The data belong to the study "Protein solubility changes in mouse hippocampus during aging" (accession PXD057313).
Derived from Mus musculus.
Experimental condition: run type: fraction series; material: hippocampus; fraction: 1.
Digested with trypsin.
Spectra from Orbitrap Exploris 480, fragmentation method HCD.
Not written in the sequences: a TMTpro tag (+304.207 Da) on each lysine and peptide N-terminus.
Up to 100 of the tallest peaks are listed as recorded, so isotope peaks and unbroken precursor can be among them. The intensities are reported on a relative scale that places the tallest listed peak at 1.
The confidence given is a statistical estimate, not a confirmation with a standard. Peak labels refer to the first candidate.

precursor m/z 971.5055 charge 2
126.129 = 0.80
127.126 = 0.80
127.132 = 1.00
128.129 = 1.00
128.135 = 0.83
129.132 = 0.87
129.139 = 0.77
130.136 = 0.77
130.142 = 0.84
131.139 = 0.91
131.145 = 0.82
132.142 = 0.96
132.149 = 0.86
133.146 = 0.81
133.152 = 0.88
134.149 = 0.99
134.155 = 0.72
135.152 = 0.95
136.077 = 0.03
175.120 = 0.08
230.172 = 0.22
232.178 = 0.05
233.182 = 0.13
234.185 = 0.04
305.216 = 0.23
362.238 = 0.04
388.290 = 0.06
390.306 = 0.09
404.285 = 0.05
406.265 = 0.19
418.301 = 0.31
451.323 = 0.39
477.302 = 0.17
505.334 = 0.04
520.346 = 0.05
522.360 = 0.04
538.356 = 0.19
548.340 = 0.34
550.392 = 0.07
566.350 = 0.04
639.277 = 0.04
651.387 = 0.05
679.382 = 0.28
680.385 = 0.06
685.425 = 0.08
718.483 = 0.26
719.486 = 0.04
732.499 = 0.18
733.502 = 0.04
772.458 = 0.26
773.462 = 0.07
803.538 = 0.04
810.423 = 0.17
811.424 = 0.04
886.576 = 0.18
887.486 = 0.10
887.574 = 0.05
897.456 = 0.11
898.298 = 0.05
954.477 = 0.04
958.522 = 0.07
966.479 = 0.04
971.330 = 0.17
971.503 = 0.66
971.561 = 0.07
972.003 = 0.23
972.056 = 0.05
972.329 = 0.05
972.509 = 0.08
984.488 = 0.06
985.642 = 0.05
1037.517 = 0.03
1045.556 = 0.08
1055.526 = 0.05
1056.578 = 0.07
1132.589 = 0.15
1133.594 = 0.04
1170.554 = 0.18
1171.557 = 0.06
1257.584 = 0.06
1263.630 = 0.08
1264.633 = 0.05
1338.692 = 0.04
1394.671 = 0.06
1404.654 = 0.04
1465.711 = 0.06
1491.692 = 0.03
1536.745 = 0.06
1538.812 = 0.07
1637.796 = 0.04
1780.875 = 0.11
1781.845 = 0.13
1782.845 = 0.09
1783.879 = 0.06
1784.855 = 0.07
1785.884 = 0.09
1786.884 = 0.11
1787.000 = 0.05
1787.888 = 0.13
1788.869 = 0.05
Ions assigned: 451.323 = y1+ +K, 538.356 = y2+ +S, 685.425 = y3+ +F, 772.458 = y4+ +S, 887.486 = y5+ +D, 958.522 = y6+ +A, 1045.556 = y7+ +S, 1132.589 = y8+ +S, 1263.630 = y9+ +M, 1394.671 = y10+ +M, 1465.711 = y11+ +A, 1536.745 = y12+ +A, 406.265 = b1+ +T, 477.302 = b2+ +A, 548.340 = b3+ +A, 679.382 = b4+ +M, 810.423 = b5+ +M, 897.456 = b6+ +S, 984.488 = b7+ +S, 1055.526 = b8+ +A, 1170.554 = b9+ +D, 1257.584 = b10+ +S, 1404.654 = b11+ +F, 1491.692 = b12+ +S, 966.479 = b7-H2O+, 1037.517 = b8-H2O+, 520.346 = a3+, 651.387 = a4+, 971.503 = p++, 305.216 = cleaved tag, 126.129 = reporter, 127.126 = reporter, 127.132 = reporter, 128.129 = reporter, 128.135 = reporter, 129.132 = reporter, 129.139 = reporter, 130.136 = reporter, 130.142 = reporter, 131.139 = reporter, 131.145 = reporter, 132.142 = reporter, 132.149 = reporter, 133.146 = reporter, 133.152 = reporter, 134.149 = reporter, 134.155 = reporter, 135.152 = reporter, 680.385 = b4+ isotope, 773.462 = y4+ isotope, 811.424 = b5+ isotope, 972.003 = p++ isotope, 972.509 = p++ 2nd isotope, 1133.594 = y8+ isotope, 1171.557 = b9+ isotope, 1264.633 = y9+ isotope
Hits: {"TAAMMSSADSFSK": "near certain"}
Modifications: only the fixed ones
Theoretical neutral mass: 1940.9833 Da
Error: +6.8 ppm
Share of listed intensity explained: 85%
Cleavages seen: 12 of 12
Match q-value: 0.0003
Protein: Syntaxin-binding protein 5 (Stxbp5, Q8K400)
Protein positions: 1123-1135
Organism: Mus musculus
Precursor neutral mass: 1940.996 Da